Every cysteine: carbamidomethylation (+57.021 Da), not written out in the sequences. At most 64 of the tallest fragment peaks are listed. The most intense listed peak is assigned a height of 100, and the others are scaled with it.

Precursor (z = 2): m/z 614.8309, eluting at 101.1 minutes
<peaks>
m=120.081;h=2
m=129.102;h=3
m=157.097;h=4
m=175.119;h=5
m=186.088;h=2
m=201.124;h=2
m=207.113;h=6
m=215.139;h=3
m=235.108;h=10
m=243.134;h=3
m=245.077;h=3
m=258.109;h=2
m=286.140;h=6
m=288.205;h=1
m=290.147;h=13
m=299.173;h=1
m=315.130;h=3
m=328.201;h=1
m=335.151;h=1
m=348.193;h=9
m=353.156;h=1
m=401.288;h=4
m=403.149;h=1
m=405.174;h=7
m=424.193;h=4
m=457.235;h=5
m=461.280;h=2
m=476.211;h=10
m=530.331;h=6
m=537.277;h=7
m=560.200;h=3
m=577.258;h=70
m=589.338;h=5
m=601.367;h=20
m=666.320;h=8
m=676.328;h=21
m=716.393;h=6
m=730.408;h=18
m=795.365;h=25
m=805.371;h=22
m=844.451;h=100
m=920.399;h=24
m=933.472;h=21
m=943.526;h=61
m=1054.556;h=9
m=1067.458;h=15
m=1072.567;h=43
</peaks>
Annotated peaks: y1 +R 175.119, y2 +L 288.205, y3 +L 401.288, y4 +E 530.331, y5 +A 601.367, y6 +E 730.408, y7 +N 844.451, y8 +V 943.526, y9 +E 1072.567, b1 +[Carbamyl]-L 157.097, b2 +E 286.140, a1 129.102, internal EL-CO 215.139, internal EL 243.134, internal NEA 315.130
Candidate: [Carbamyl]-LEVNEAELLR
Posterior probability: 0.85
Close rivals: something unlisted - 0.15
Modified residues: carbamylation on the N-terminus
Molecular formula: C52H89N15O19
Calculated monoisotopic mass: 1227.6459 Da
Share of listed intensity explained: 47%
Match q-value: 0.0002
From protein: Caveolae-associated protein 1 (CAVIN1, Q6NZI2)
Protein positions: 138-147
Order not shown by the fragments: none

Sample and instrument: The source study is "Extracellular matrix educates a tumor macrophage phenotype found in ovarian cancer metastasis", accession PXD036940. Sample organism: Homo sapiens. Sample details: clinical group: ovarian cancer metastasis; extract: ECM enrichment, urea solubilization, trypsin digest. The peptides result from digestion with trypsin. Instrument = Q Exactive.